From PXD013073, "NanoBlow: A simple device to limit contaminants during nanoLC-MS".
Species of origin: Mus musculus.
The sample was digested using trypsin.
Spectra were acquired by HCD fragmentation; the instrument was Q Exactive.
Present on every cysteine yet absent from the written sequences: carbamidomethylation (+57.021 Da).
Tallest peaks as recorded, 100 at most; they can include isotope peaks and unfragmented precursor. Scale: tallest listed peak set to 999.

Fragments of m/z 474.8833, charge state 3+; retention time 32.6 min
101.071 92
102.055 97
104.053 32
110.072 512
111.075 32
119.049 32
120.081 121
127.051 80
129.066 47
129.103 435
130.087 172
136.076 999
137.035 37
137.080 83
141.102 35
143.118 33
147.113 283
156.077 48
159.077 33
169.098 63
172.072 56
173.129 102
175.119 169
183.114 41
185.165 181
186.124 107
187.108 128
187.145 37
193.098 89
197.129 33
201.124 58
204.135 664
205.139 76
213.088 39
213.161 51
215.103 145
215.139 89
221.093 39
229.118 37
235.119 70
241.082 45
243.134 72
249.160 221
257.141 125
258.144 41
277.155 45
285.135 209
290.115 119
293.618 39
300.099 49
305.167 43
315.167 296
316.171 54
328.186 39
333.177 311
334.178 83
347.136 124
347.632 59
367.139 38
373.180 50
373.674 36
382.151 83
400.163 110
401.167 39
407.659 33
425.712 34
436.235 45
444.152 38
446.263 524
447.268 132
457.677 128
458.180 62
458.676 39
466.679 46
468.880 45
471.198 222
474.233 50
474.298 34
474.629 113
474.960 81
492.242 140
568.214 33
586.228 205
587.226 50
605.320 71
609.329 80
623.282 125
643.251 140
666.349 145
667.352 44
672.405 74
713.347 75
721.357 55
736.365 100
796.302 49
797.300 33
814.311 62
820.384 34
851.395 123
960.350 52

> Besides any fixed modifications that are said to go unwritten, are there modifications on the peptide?
No.

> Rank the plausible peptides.
HFDADGNGYIEGK (99%)

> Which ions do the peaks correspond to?
147.113 = y1+ | 204.135 = y2+ | 333.177 = y3+ | 446.263 = y4+ | 609.329 = y5+ | 305.167 = y5++ | 666.349 = y6+ | 285.135 = b2+ | 400.163 = b3+ | 471.198 = b4+ | 586.228 = b5+ | 293.618 = b5++ | 643.251 = b6+ | 814.311 = b8+ | 407.659 = b8++ | 129.103 = y1-H2O+ | 130.087 = y1-NH3+ | 186.124 = y2-H2O+ | 187.108 = y2-NH3+ | 315.167 = y3-H2O+ | 820.384 = y8-NH3+ | 382.151 = b3-H2O+ | 568.214 = b5-H2O+ | 796.302 = b8-H2O+ | 960.350 = b9-NH3+ | 257.141 = a2+ | 468.880 = precursor-H2O+++ | 172.072 = int(GN) | 193.098 = int(GY-CO) | 215.139 = int(IE-CO) | 221.093 = int(GY) | 243.134 = int(IE) | 249.160 = int(YI-CO) | 277.155 = int(YI) | 334.178 = int(GYI) | 102.055 = imm E | 110.072 = imm H | 120.081 = imm F | 136.076 = imm Y | 111.075 = imm H isotope | 137.080 = imm Y isotope | 205.139 = y2+ isotope | 258.144 = a2+ isotope | 316.171 = y3-H2O+ isotope | 401.167 = b3+ isotope | 447.268 = y4+ isotope | 587.226 = b5+ isotope | 667.352 = y6+ isotope | 797.300 = b8-H2O+ isotope
Another precursor seems to contribute: VDLMTSER (2+, m/z 475.74): 175.119 = y1+ | 215.103 = b2+ | 328.186 = b3+ | 492.242 = y4+ | 623.282 = y5+ | 736.365 = y6+ | 851.395 = y7+